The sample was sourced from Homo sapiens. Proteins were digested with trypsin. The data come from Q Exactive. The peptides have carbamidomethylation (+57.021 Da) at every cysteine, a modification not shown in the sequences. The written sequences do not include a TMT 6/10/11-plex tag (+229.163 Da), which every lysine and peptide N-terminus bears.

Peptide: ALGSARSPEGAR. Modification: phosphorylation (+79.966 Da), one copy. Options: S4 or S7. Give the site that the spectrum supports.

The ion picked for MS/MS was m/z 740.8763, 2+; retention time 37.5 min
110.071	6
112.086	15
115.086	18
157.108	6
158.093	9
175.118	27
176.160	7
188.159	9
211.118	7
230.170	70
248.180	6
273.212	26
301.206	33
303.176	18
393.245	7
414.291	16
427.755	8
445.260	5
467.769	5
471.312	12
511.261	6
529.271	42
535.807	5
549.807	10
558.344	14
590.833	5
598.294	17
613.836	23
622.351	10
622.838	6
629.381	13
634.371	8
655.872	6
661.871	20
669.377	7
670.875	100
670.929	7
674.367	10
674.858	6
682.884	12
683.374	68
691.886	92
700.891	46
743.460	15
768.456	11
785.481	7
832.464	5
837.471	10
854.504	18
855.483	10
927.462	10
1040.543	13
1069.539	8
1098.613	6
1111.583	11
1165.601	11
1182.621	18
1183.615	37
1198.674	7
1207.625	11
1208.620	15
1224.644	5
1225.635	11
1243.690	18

S7, not S4, is consistent with b6++ at 393.245, b4 at 558.344 and b5 at 629.381. Assigned site S7: ALGSARS(+79.97)PEGAR.

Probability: 99%
Annotation:
112.09 → immonium R-NH3
157.11 → y1-H2O
158.09 → y1-NH3
175.12 → y1
230.17 → intact tag
273.21 → a1
301.21 → b1
303.18 → y3
393.25 → b6++
414.29 → b2
427.76 → b7-H3PO4++
471.31 → b3
511.26 → y5-H2O
529.27 → y5
558.34 → b4
598.29 → y6-H3PO4
629.38 → b5
691.89 → precursor-H3PO4++
768.46 → b6-NH3
785.48 → b6
854.50 → b7-H3PO4